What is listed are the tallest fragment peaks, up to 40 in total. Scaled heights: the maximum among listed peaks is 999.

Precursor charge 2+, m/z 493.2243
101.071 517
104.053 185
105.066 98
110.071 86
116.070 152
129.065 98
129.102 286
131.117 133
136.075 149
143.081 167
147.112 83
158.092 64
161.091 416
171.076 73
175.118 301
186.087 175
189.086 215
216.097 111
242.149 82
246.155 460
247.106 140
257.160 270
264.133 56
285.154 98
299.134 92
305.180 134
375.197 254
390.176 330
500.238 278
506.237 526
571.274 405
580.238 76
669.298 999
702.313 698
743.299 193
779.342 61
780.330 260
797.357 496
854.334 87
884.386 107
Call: TSQYMEAR, 99%
Mods: none
Chemical formula: C40H64N12O15S
Monoisotopic mass: 984.4335 Da
Mass error: +0.6 ppm
Share of listed intensity explained: 60%
Backbone bonds with an ion: 7 of 7
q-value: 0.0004
Observed mass: 984.434 Da
Cleavage: one end was not made by the enzyme
Residues whose order the peaks leave open: none
Matched peaks:
Imm-Q 101.071
Imm-M 104.053
Imm-Y 136.075
y(1)-17 158.092
a(2) 161.091
b(2)-18 171.076
y(1) 175.118
b(2) 189.086
int(SQ) 216.097
y(2) 246.155
b(3)-18 299.134
y(3) 375.197
y(6)-18(2+) 390.176
y(4) 506.237
y(5) 669.298
y(6)-18 779.342
y(6)-17 780.330
y(6) 797.357
y(7) 884.386

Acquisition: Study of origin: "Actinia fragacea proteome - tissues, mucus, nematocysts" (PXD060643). The sample material stems from Actinia fragacea. Proteome survey of the sea anemone Actinia fragacea, comparing the venomous nematocyst extract with four tissues (acrorhagi, tentacles, mesenteric filaments, column) and mucus secretion. Nematocysts were isolated from pooled tentacles of specimen batches, and tissues and mucus were dissected from three specimens, to catalogue toxins, antimicrobial peptides and other bioactive proteins. Recorded for this sample: extract: SDT buffer protein extract, trypsin digest. Protease used: trypsin. Instrument: Q Exactive HF.